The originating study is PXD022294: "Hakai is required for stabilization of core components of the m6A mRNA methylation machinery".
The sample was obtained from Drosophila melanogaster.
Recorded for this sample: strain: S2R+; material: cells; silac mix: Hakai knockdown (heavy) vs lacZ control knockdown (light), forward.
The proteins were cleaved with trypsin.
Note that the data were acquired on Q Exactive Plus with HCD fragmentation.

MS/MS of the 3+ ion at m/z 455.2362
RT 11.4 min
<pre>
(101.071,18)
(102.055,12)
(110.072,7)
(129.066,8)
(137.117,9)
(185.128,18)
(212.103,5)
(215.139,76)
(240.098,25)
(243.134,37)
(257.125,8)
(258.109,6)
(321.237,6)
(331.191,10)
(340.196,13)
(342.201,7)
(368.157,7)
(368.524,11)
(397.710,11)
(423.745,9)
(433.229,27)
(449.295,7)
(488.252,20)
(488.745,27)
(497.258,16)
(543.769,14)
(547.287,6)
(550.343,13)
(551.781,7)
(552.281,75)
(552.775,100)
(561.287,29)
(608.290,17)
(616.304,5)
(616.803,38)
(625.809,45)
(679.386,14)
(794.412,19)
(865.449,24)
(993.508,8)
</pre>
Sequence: LEQQADETQK[Label:13C(6)15N(2)]R[Label:13C(6)15N(4)] [0.99]
Modifications: a heavy SILAC label on K10 and a heavy SILAC label on R11
Precursor mass error: +0.7 ppm
Bond coverage: 10 of 10
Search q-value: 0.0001
Source protein: CDK5RAP3 protein homolog (CG30291, Q95SK3)
Location: 135-145
Protein's organism: Drosophila melanogaster
Precursor neutral mass: 1362.687 Da
Order taken from the database: none
Fragment assignments:
<pre>
(101.071,18) = Imm-Q
(102.055,12) = Imm-E
(110.072,7) = ?
(129.066,8) = ?
(137.117,9) = ?
(185.128,18) = y1
(212.103,5) = ?
(215.139,76) = a2
(240.098,25) = EQ-18 internal
(243.134,37) = b2
(257.125,8) = QQ internal
(258.109,6) = EQ internal
(321.237,6) = y2
(331.191,10) = y5-18^2+
(340.196,13) = y5^2+
(342.201,7) = ?
(368.157,7) = ?
(368.524,11) = ?
(397.710,11) = y6^2+
(423.745,9) = ?
(433.229,27) = y7^2+
(449.295,7) = y3
(488.252,20) = y8-18^2+
(488.745,27) = y8-17^2+
(497.258,16) = y8^2+
(543.769,14) = ?
(547.287,6) = ?
(550.343,13) = y4
(551.781,7) = ?
(552.281,75) = b5-18
(552.775,100) = y9-17^2+
(561.287,29) = y9^2+
(608.290,17) = ?
(616.304,5) = ?
(616.803,38) = y10-18^2+
(625.809,45) = y10^2+
(679.386,14) = y5
(794.412,19) = y6
(865.449,24) = y7
(993.508,8) = y8
</pre>